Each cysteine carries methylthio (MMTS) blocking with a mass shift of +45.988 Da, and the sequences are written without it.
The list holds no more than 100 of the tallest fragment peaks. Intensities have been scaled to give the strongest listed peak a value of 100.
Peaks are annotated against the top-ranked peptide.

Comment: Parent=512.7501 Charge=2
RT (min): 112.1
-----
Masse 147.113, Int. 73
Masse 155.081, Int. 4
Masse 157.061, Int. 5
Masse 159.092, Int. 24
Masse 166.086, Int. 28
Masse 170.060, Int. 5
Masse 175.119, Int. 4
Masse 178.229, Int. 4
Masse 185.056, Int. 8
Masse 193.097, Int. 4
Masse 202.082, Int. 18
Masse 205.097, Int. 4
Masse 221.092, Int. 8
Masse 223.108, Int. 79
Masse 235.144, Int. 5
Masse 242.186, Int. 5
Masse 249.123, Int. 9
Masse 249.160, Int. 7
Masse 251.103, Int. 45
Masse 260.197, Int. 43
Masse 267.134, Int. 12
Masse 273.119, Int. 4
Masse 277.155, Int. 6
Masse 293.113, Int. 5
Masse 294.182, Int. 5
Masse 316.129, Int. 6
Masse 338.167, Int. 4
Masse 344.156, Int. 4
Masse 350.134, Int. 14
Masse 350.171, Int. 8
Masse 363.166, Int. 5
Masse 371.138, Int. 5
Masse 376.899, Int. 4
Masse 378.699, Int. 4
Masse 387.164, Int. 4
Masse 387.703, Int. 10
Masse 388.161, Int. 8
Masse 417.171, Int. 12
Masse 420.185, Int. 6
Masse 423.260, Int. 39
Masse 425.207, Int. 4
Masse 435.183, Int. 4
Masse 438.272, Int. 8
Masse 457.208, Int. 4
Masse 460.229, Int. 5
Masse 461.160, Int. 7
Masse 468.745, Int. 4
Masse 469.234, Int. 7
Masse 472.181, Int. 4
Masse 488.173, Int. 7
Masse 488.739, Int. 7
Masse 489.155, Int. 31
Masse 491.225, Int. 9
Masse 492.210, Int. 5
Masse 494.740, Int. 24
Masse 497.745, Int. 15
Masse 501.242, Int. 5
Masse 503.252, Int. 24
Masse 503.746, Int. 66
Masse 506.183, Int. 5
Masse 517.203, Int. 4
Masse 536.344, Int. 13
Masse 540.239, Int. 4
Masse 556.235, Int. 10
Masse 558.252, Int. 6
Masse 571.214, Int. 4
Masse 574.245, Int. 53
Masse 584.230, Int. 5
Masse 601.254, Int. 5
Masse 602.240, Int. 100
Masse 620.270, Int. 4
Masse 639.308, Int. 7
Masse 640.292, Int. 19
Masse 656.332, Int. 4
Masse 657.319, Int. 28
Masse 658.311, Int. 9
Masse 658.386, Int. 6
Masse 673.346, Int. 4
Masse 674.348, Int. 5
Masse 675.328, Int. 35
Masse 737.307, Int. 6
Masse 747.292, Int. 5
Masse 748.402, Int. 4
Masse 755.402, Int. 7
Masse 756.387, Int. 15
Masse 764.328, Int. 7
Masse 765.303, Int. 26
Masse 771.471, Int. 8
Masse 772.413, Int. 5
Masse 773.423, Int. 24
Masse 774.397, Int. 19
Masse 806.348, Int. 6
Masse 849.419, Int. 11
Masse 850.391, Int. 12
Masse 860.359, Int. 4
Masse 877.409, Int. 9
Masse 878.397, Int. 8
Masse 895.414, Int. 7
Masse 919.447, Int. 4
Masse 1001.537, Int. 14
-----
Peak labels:
- y1, 147.11
- a2, 223.11
- y2-H2O, 242.19
- int. LY-CO, 249.16
- b2, 251.10
- y2, 260.20
- int. LY, 277.16
- y5²⁺, 338.17
- b3, 350.17
- y6-H2O²⁺, 378.70
- y6²⁺, 387.70
- y3, 423.26
- y7-H2O²⁺, 460.23
- a4, 461.16
- y7²⁺, 469.23
- b4, 489.16
- precursor-H2O²⁺, 503.75
- y4, 536.34
- a5, 574.25
- b5-H2O, 584.23
- b5, 602.24
- y5-H2O, 657.32
- y5, 675.33
- a6, 737.31
- b6-H2O, 747.29
- y6-H2O, 756.39
- b6, 765.30
- y6, 774.40
- y7-H2O, 919.45
Best candidate: SYVDLYLK with an aluminium ion in place of three protons (+23.958 Da); the site is not settled - 0.90
Protein: DNA topoisomerase 2-alpha (Top2a, Q01320); Location: 268-275; Protein's organism: Mus musculus; Observed mass: 1023.486 Da

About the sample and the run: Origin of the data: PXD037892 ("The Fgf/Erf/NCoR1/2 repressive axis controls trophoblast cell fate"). The biological source of the sample is Mus musculus. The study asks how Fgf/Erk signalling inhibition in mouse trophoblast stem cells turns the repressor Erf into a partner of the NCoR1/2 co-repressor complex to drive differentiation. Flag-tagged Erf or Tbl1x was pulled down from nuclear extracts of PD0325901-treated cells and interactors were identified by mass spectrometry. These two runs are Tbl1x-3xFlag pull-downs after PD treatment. Sample conditions: strain: TSGFP trophoblast stem cell line; material: trophoblast stem cells; genotype: Tbl1x-3xFlag overexpression; treatment: PD0325901; dose: 3 µM; extract: anti-FLAG co-immunoprecipitation of nuclear extract, on-bead digest; method: Orbitrap Fusion Lumos. Enzymatic digestion was performed using trypsin. Fragmentation | HCD.